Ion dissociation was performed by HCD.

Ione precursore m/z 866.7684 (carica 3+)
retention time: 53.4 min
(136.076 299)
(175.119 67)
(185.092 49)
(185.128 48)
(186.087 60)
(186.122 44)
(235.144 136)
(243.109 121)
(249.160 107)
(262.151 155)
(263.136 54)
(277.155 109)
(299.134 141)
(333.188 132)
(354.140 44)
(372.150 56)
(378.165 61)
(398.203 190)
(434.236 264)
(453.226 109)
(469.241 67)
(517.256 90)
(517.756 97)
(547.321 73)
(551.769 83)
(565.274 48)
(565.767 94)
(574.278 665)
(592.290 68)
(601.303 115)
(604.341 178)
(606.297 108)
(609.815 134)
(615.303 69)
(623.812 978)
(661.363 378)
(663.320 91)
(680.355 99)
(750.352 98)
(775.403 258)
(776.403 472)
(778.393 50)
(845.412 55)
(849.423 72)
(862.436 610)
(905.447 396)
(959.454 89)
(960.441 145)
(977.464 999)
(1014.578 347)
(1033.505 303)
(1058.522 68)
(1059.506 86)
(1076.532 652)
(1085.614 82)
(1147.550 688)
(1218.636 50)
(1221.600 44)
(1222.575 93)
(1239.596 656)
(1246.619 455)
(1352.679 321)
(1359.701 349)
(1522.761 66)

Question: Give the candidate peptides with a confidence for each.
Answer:
#1 [+43.0058]-AANVAHGLQQNVLYVDSNGGLTASR (confident, 99%)

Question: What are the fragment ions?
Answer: [(136.076, "imm. Y"), (175.119, "y1"), (186.087, "b2"), (235.144, "int(YV-CO)"), (243.109, "int(QN)"), (249.160, "int(LY-CO)"), (262.151, "y2"), (263.136, "int(YV)"), (277.155, "int(LY)"), (333.188, "y3"), (378.165, "int(YVD)"), (434.236, "y4"), (453.226, "b9++"), (517.256, "b10++"), (517.756, "b10++ 13C"), (547.321, "y5"), (565.274, "b11-H2O++"), (565.767, "b11-NH3++"), (574.278, "b11++"), (604.341, "y6"), (615.303, "b12-NH3++"), (623.812, "b12++"), (661.363, "y7"), (680.355, "b13++"), (775.403, "y8"), (845.412, "y9-NH3"), (862.436, "y9"), (905.447, "b9"), (959.454, "y10-H2O"), (960.441, "y10-NH3"), (977.464, "y10"), (1033.505, "b10"), (1058.522, "y11-H2O"), (1059.506, "y11-NH3"), (1076.532, "y11"), (1147.550, "b11"), (1218.636, "a12"), (1221.600, "y12-H2O"), (1222.575, "y12-NH3"), (1239.596, "y12"), (1246.619, "b12"), (1352.679, "y13"), (1359.701, "b13"), (1522.761, "b14")]